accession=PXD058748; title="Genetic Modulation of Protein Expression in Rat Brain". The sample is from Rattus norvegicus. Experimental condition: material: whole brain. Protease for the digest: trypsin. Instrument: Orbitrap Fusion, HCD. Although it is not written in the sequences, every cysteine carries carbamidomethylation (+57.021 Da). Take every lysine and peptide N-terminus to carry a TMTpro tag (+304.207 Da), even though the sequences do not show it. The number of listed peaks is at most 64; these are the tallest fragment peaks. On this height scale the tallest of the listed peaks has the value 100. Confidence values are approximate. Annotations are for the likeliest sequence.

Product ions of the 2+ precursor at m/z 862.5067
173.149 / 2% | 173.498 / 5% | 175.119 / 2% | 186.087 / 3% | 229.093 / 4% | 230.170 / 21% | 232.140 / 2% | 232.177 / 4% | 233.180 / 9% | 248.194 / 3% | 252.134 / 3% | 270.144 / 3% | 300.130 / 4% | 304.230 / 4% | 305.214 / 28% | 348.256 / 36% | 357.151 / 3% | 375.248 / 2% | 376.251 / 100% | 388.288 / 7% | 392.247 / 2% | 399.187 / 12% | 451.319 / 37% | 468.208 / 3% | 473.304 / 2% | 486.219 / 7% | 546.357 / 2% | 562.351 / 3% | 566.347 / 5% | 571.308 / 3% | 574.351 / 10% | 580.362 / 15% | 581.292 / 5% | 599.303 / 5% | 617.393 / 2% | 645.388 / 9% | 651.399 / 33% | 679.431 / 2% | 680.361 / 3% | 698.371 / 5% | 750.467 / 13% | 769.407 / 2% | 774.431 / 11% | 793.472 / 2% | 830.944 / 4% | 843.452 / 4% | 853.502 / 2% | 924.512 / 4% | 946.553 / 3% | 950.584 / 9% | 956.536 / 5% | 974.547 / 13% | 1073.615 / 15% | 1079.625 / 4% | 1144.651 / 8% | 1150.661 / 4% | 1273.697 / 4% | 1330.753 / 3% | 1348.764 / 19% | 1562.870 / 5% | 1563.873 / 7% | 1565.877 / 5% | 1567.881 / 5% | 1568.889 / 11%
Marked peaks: 252.134 -> PTA-H2O internal, 270.144 -> PTA internal, 305.214 -> tag ion, 348.256 -> a1+, 376.251 -> b1+, 399.187 -> PTAE internal, 451.319 -> y1+, 473.304 -> b2+, 486.219 -> PTAES internal, 546.357 -> a3+, 562.351 -> y2-H2O+, 574.351 -> b3+, 580.362 -> y2+, 599.303 -> PTAESL internal, 617.393 -> a4+, 645.388 -> b4+, 651.399 -> y3+, 750.467 -> y4+, 774.431 -> b5+, 843.452 -> b6-H2O+, 853.502 -> precursor-H2O++, 946.553 -> a7+, 950.584 -> y6+, 956.536 -> b7-H2O+, 974.547 -> b7+, 1073.615 -> b8+, 1079.625 -> y7+, 1144.651 -> b9+, 1150.661 -> y8+, 1273.697 -> b10+, 1330.753 -> y10-H2O+, 1348.764 -> y10+
Best hit: APTAESLVAEK
Assignment confidence: secure
Elemental formula: C64[13C]14H132N14[15N]4O24
Calculated mass: 1723.0013 Da
Share of listed intensity explained: 75%
Bonds covered: 9 of 10
From protein: IQ motif and SEC7 domain-containing protein 3 (Iqsec3, Q76M68)
Species: Rattus norvegicus
Residues the ladder does not order: S6-L7